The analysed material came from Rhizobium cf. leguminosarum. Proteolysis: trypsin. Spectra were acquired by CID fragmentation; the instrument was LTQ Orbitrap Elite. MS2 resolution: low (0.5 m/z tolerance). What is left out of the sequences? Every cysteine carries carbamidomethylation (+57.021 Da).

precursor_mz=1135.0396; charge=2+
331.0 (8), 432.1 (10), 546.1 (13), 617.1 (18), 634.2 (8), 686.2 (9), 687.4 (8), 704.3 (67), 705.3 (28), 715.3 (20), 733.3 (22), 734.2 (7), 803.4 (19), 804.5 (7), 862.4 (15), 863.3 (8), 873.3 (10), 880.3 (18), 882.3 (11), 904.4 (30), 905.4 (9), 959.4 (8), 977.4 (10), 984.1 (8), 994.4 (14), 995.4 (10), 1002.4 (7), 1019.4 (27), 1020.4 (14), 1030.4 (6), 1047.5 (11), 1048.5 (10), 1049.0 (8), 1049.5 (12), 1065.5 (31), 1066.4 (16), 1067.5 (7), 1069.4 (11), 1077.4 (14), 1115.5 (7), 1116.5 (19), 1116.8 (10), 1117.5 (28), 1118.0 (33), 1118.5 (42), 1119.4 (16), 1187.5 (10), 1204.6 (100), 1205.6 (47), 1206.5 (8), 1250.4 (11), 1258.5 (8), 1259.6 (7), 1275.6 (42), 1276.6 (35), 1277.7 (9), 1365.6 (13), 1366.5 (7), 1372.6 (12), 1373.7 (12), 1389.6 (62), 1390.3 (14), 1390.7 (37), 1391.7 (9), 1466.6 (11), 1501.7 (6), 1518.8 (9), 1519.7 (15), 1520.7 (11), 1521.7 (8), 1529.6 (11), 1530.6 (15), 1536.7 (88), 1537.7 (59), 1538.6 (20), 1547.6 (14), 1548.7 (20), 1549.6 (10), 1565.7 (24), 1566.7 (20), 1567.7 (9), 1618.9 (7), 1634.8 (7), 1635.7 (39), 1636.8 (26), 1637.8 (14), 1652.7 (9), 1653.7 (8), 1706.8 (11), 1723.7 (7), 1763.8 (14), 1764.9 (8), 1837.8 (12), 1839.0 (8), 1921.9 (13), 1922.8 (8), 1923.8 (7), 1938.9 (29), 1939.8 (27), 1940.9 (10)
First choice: DGLGYQVFNAANDTVSANTPSK
Estimated confidence: secure
Mods: none | Formula: C97H149N27O36 | Calculated monoisotopic mass: 2268.0659 Da | Share of listed intensity explained: 75% | Bond coverage: 16 of 21 | Stretches of unproven order: L3-Y5, A11-N12, P20-K22
Interpreted peaks:
- 331.0: y3
- 432.1: y4
- 546.1: y5
- 704.3: y7
- 803.4: y8
- 904.4: y9
- 1019.4: y10
- 1204.6: y12
- 1275.6: y13
- 1389.6: y14
- 1536.7: y15
- 1635.7: y16
- 1763.8: y17
- 882.3: y17++
- 1049.0: y20++
- 1077.4: y21++
- 634.2: b6
- 733.3: b7
- 880.3: b8
- 994.4: b9
- 1065.5: b10
- 1365.6: b13
- 1466.6: b14
- 1565.7: b15
- 1652.7: b16
- 1723.7: b17
- 1837.8: b18
- 1938.9: b19
- 1002.4: y10-NH3
- 1115.5: y11-H2O
- 1116.5: y11-NH3
- 1187.5: y12-NH3
- 1258.5: y13-NH3
- 1372.6: y14-NH3
- 617.1: b6-NH3
- 715.3: b7-H2O
- 862.4: b8-H2O
- 977.4: b9-NH3
- 1047.5: b10-H2O
- 1118.5: b11-H2O
- 1547.6: b15-H2O
- 1548.7: b15-NH3
- 1634.8: b16-H2O
- 686.2: y7-H2O or y14-H2O++
- 705.3: y7 iso1
- 734.2: b7 iso1
- 804.5: y8 iso1
- 905.4: y9 iso1
- 995.4: b9 iso1
- 1020.4: y10 iso1
- 1066.4: b10 iso1
- 1205.6: y12 iso1
- 1259.6: y13-NH3 iso1
- 1276.6: y13 iso1
- 1366.5: b13 iso1
- 1373.7: y14-NH3 iso1
- 1537.7: y15 iso1
- 1549.6: b15-NH3 iso1
- 1566.7: b15 iso1
- 1636.8: y16 iso1
- 1653.7: b16 iso1
- 1764.9: y17 iso1
- 1839.0: b18 iso1
- 1939.8: b19 iso1